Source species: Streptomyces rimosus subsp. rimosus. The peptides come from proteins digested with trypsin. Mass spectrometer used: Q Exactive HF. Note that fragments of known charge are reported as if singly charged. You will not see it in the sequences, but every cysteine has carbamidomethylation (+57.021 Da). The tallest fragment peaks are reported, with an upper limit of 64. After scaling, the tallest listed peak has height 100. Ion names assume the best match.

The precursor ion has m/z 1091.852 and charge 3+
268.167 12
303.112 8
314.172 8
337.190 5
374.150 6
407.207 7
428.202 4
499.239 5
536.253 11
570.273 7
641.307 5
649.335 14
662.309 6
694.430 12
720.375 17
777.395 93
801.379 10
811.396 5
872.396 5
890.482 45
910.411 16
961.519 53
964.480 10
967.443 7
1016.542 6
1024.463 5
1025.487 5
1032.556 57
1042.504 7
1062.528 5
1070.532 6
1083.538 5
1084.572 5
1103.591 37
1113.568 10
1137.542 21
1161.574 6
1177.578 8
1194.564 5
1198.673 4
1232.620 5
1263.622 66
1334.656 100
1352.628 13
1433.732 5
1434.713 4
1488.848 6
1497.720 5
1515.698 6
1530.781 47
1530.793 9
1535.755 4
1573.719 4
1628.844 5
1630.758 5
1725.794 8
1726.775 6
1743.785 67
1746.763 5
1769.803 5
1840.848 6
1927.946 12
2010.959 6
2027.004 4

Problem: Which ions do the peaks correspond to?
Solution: 268.167 [internal PVA]; 303.112 [internal ACA]; 314.172 [b(3)]; 374.150 [internal ACAA]; 407.207 [y(3)]; 428.202 [internal PVAC]; 499.239 [internal PVACA]; 536.253 [y(4)]; 570.273 [internal PVACAA]; 649.335 [y(5)]; 720.375 [y(6)]; 777.395 [y(7)]; 872.396 [b(19)²⁺]; 890.482 [y(8)]; 910.411 [b(9)]; 961.519 [y(9)]; 967.443 [b(10)]; 1024.463 [b(11)]; 1032.556 [y(10)]; 1103.591 [y(11)]; 1137.542 [b(12)]; 1194.564 [b(13)]; 1263.622 [y(12)]; 1334.656 [y(13)]; 1352.628 [b(15)]; 1433.732 [y(14)]; 1515.698 [b(16)]; 1530.781 [y(15)]; 1725.794 [b(19)-H2O]; 1726.775 [b(19)-NH3]; 1743.785 [b(19)]; 1840.848 [b(20)]; 2010.959 [b(22)]

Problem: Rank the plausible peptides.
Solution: AEIMDAAHAGGLGGTYGGNPVACAAALGAIETMR 99%

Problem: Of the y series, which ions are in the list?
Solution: y3, y4, y5, y6, y7, y8, y9, y10, y11, y12, y13, y14 and y15.

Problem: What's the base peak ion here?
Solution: The ion y(13) gives the peak at m/z 1334.656; it corresponds to the last 13 residues (ACAAALGAIETMR), charge 1+.